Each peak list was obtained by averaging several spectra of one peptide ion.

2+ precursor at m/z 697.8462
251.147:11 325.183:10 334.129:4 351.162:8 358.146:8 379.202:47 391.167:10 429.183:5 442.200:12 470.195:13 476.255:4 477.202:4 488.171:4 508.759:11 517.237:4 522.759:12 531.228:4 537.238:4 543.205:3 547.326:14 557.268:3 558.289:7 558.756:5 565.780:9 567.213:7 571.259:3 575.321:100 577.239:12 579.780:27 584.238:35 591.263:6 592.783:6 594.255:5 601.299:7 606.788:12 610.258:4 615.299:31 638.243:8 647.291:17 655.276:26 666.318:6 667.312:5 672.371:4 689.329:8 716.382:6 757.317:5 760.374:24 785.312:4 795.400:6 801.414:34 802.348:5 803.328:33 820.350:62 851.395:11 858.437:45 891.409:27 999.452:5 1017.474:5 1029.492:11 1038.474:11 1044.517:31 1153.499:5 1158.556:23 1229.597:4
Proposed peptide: LHQPVPEGWNAF - 99%
PTMs: none
Chemical formula: C66H91N17O17
Backbone bonds with an ion: 10 of 11
Order taken from the database: L1-H2
Ion assignments:
251.147 11 b2
325.183 10 int. QPV
334.129 4 ?
351.162 8 y3
358.146 8 int. GWN
379.202 47 b3
391.167 10 ?
429.183 5 int. GWNA
442.200 12 ?
470.195 13 int. PEGW
476.255 4 b4
477.202 4 ?
488.171 4 ?
508.759 11 ?
517.237 4 ?
522.759 12 b9^2
531.228 4 ?
537.238 4 y4
543.205 3 ?
547.326 14 a5
557.268 3 ?
558.289 7 ?
558.756 5 ?
565.780 9 ?
567.213 7 ?
571.259 3 ?
575.321 100 b5
577.239 12 ?
579.780 27 b10^2
584.238 35 int. PEGWN
591.263 6 ?
592.783 6 ?
594.255 5 y5
601.299 7 ?
606.788 12 b11-NH3^2
610.258 4 ?
615.299 31 b11^2
638.243 8 ?
647.291 17 ?
655.276 26 int. PEGWNA
666.318 6 int. PVPEGW
667.312 5 int. PVPEGW M+1
672.371 4 b6
689.329 8 prec-NH3^2
716.382 6 ?
757.317 5 ?
760.374 24 ?
785.312 4 ?
795.400 6 ?
801.414 34 b7
802.348 5 y7-H2O
803.328 33 y7-NH3
820.350 62 y7
851.395 11 ?
858.437 45 b8
891.409 27 ?
999.452 5 y9-NH3
1017.474 5 ?
1029.492 11 ?
1038.474 11 ?
1044.517 31 b9
1153.499 5 ?
1158.556 23 b10
1229.597 4 b11

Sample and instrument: In terms of species, the sample is from Zea mays. Frag. method: CID.